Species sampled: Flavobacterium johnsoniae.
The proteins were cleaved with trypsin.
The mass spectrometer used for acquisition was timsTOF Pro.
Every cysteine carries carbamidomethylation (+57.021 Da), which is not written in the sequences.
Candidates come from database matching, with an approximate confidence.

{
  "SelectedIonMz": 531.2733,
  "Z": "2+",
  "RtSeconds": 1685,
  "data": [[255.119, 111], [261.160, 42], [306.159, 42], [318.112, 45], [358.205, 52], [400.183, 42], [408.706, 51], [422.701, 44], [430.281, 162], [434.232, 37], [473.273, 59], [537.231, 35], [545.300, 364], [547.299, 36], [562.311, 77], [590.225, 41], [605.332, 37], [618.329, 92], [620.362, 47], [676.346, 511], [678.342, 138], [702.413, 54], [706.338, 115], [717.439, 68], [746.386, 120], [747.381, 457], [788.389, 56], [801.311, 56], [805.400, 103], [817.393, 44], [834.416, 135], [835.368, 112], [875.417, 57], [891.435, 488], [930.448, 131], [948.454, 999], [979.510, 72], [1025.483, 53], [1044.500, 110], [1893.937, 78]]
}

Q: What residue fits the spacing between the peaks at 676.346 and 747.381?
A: The gap equals 71.035 and corresponds to alanine (A), which has a residue mass of 71.037.

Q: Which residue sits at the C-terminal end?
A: Arginine (R)

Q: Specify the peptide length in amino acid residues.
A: 11 amino acid residues.

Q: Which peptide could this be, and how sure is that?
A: IGGSAMDAIAR (99%)

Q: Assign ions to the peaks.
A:
mz,ion
318.112,internal AMD
408.706,y8-H2O++
430.281,y4
545.300,y5
676.346,y6
747.381,y7
817.393,y8-NH3
834.416,y8
891.435,y9
930.448,y10-H2O
948.454,y10